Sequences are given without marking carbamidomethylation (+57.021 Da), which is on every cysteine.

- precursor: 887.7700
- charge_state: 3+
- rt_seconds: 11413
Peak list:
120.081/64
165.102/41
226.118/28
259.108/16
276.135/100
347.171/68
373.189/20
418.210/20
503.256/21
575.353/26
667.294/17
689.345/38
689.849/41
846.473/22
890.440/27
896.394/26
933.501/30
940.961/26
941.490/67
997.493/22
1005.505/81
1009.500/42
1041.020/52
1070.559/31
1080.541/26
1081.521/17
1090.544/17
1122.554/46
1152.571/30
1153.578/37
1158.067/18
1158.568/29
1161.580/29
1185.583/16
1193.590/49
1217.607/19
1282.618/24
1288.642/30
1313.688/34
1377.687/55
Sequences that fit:
1. FQAAYSLTYNTIAM(ox)HSGVDTSVLR, 99%
Mods: oxidation on M14 | Chemical formula: C117H181N31O38S | Precursor mass error: -0.9 ppm | Share of listed intensity explained: 48% | Bonds covered: 12 of 23 | From protein: Sestrin-2 (SESN2, P58004) | Residues: 367-390 | Measured neutral mass: 2660.288 Da
Explained peaks: immonium F at 120.081; b2-NH3 at 259.108; b2 at 276.135; b3 at 347.171; b4 at 418.210; y5 at 575.353; y8 at 846.473; y16++ at 890.440; y9 at 933.501; y17++ at 940.961; y19++ at 1041.020; y10 at 1070.559; y20++ at 1122.554; y21++ at 1158.067; y21++ M+1 at 1158.568; y22++ at 1193.590; y11 at 1217.607; y12 at 1288.642

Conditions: Taxonomy: Homo sapiens. Conditions of this sample: run type: fraction series; strain: HEK293; material: cells; dose: 250 µg peptide; fraction: 04. Proteolytic enzyme: trypsin. Fragmentation = HCD.